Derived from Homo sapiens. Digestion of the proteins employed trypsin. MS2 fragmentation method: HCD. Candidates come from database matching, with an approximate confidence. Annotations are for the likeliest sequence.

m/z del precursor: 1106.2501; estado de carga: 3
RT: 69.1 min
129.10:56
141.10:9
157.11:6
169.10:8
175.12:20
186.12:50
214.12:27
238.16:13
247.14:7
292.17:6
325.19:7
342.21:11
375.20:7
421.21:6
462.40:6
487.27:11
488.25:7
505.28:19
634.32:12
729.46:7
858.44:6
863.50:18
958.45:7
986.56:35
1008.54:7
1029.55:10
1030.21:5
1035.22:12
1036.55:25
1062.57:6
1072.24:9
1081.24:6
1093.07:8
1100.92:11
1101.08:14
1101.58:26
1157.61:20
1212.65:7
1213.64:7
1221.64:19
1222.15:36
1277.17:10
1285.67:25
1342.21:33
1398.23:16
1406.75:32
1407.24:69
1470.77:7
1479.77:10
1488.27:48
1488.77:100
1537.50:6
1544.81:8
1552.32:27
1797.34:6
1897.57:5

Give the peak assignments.
175.12	y(1)
375.20	y(3)
729.46	y(6)
986.56	y(8)
863.50	y(14)++
1036.55	y(18)++
1101.08	y(19)++
1157.61	y(20)++
1221.64	y(21)++
1285.67	y(22)++
1342.21	y(23)++
1406.75	y(24)++
1488.27	y(25)++
1552.32	y(26)++
214.12	b(2)
342.21	b(3)
505.28	b(4)
634.32	b(5)
157.11	y(1)-H2O
1212.65	y(21)-H2O++
1277.17	y(22)-NH3++
1398.23	y(24)-NH3++
1479.77	y(25)-NH3++
325.19	b(3)-NH3
487.27	b(4)-H2O
488.25	b(4)-NH3
858.44	b(7)-NH3
186.12	a(2)
292.17	internal-KY
421.21	internal-KYE
1101.58	y(19)++ M+1
1222.15	y(21)++ M+1
1407.24	y(24)++ M+1
1488.77	y(25)++ M+1

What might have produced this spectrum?
NVKYELQQLEGSSDRILELDQELIKAER, 0.99

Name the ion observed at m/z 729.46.
Identity of m/z 729.46: y(6) - the last 6 residues (LIKAER), charge 1+.

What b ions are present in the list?
b2, b3, b4 and b5.

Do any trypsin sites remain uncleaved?
n = 3; after K3, R15 and K25.

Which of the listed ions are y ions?
y1, y3, y6, y8, y14, y18, y19, y20, y21, y22, y23, y24, y25 and y26.